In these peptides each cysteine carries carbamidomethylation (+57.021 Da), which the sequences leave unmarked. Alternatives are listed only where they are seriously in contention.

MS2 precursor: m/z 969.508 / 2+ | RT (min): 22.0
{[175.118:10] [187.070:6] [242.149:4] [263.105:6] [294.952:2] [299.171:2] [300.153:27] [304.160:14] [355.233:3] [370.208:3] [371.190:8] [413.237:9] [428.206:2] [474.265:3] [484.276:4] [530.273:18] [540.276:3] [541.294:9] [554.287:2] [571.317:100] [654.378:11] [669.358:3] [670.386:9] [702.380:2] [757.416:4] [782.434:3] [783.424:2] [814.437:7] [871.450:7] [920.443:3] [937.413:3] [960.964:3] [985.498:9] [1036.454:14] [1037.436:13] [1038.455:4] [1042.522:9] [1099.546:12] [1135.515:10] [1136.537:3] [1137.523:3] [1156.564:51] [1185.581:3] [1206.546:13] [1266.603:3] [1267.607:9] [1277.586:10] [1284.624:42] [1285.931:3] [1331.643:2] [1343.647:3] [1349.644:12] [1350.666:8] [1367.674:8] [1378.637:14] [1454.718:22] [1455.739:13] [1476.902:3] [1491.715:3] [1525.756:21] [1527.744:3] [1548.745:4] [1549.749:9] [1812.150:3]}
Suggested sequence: GEIIAK[+42.0106]QGGGGGGGSVPGIER
Chance of being right: 99%
Close rivals: n/a
PTMs: acetylation on K6
Calculated mass: 1936.9967 Da
Cleavages seen: 17 of 20
Source protein: Heterogeneous nuclear ribonucleoprotein M (HNRNPM, P52272)
Residues: 383-403
Species: Homo sapiens
Observed mass: 1937.001 Da
Order taken from the database: G1-E2, G18-I19
Labelled peaks: [(175.118, "y1"), (187.070, "b2"), (242.149, "int. AK[+42.0106]"), (299.171, "int. K[+42.0106]Q"), (300.153, "b3"), (304.160, "y2"), (355.233, "int. IAK[+42.0106]"), (370.208, "int. AK[+42.0106]Q"), (413.237, "b4"), (474.265, "y4"), (484.276, "b5"), (554.287, "y5-NH3"), (571.317, "y5"), (654.378, "b6"), (670.386, "y6"), (757.416, "y7"), (782.434, "b7"), (814.437, "y8"), (871.450, "y9"), (985.498, "y11"), (1042.522, "y12"), (1099.546, "y13"), (1156.564, "y14"), (1266.603, "y15-H2O"), (1267.607, "y15-NH3"), (1284.624, "y15"), (1350.666, "b16-NH3"), (1367.674, "b16"), (1454.718, "y16"), (1525.756, "y17")]

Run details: Species: Homo sapiens. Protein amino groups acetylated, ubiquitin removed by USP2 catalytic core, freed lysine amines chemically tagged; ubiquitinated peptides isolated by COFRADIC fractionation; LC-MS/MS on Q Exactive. Sample details: run type: fraction series; strain: Jurkat; material: cell lysate; extract: ubiquitinated peptides (COFRADIC enrichment); method: Q Exactive. Protein cleavage by trypsin. These are HCD spectra.